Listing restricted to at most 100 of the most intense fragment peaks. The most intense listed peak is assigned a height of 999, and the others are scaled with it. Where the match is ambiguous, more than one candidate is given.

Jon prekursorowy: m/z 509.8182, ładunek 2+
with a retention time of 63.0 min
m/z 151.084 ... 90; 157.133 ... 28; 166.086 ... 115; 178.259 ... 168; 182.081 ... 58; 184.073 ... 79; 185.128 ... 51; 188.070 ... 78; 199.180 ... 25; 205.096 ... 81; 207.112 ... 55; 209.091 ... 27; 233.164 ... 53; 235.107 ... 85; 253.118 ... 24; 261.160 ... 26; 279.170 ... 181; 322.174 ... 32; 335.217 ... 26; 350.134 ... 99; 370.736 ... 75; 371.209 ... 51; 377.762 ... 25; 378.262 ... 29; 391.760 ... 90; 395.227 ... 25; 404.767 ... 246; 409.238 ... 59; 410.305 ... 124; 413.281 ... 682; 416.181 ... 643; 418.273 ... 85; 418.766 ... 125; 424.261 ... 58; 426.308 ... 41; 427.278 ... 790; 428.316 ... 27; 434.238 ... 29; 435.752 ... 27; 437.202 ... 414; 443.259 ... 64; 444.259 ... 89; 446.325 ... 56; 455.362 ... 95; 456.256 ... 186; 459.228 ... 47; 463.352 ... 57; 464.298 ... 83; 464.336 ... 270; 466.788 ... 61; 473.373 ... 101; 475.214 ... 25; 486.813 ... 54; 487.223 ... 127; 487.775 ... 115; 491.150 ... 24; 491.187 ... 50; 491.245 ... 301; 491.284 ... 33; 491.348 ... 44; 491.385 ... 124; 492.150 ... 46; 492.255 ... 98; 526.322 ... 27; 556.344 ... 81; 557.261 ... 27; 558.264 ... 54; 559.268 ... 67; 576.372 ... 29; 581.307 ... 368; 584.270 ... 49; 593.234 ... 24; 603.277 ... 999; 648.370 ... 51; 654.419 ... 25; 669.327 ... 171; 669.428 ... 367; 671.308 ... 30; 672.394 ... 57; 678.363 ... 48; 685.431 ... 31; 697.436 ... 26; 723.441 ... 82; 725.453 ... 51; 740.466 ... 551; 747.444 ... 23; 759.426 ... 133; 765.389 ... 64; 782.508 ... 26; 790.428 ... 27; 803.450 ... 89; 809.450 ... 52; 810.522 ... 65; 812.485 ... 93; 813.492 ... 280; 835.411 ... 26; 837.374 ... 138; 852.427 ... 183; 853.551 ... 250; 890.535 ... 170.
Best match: KAKDLLALF
ID confidence: 99%
Close rivals: nothing close
Mods: none
Elemental formula: C49H83N11O12
Calculated mass: 1017.6223 Da
Precursor mass error: -0.4 ppm
Cleavages seen: 6 of 8
Source protein: ESF1 homolog (ESF1, Q9H501)
Location: 361-369
Taxon: Homo sapiens
Residues whose order the peaks leave open: A2-D4
Assignments: y1 (166.086), y2-H2O (261.160), y2 (279.170), b6++ (335.217), b7++ (370.736), b8-H2O++ (418.273), b8-NH3++ (418.766), b8++ (427.278), b4 (443.259), b5 (556.344), y5 (576.372), b6 (669.428), b7-NH3 (723.441), b7 (740.466), b8 (853.551), y8 (890.535)
Apparently also in the isolation window: YADPGVSFY/2 at m/z 509.73, with y1 (182.081), b2 (235.107), b3 (350.134), y3 (416.181), b6 (603.277), y6 (669.327), b8 (837.374)

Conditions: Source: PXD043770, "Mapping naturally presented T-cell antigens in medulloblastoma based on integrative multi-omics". Species: Homo sapiens. Experimental condition: material: brain tumor tissue; clinical group: medulloblastoma; extract: HLA class I immunoprecipitation (W6/32). The peptides went into the measurement without being digested by a protease. MS instrument: Orbitrap Fusion Lumos | fragmentation: CID.